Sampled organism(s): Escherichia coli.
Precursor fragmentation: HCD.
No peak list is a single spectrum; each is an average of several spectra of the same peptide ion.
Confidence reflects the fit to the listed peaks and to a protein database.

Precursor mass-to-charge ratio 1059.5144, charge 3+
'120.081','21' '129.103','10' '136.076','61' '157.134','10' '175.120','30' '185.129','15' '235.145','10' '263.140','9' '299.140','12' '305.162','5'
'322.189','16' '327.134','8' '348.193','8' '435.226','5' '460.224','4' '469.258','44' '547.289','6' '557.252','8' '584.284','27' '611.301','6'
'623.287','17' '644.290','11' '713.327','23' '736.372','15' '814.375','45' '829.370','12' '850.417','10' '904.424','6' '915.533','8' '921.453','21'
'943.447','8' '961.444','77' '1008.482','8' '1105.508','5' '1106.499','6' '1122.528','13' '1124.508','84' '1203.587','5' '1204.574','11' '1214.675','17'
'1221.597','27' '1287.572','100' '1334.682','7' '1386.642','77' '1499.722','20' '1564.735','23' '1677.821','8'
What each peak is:
175.120 → y1
322.189 → y2
469.258 → y3
584.284 → y4
713.327 → y5
814.375 → y6
961.444 → y7
1124.508 → y8
1287.572 → y9
644.290 → y9(2+)
1386.642 → y10
1499.722 → y11
185.129 → b2
348.193 → b3
435.226 → b4
623.287 → b6
736.372 → b7
850.417 → b8
921.453 → b9
1008.482 → b10
1122.528 → b12
1221.597 → b13
1334.682 → b14
1564.735 → b16
1677.821 → b17
305.162 → y2-NH3
1106.499 → y8-H2O
904.424 → b9-NH3
1105.508 → b12-NH3
1203.587 → b13-H2O
1204.574 → b13-NH3
157.134 → a2
235.145 → internal VY-CO
263.140 → internal VY
299.140 → internal YY-CO
327.134 → internal YY
120.081 → imm F
136.076 → imm Y
Call: ALYSGMLNASGGVIDDLIVYYFTEDFFR
Assignment confidence: confident, 99%
Modified residues: none | Molecular formula: C148H214N32O44S | Calculated mass: 3175.5212 Da | Protein match: Aminomethyltransferase (gcvT, P27248) | Residues: 83-110 | Protein's organism: Escherichia coli | Order not fixed by the main ion series: A1-L2, G5-M6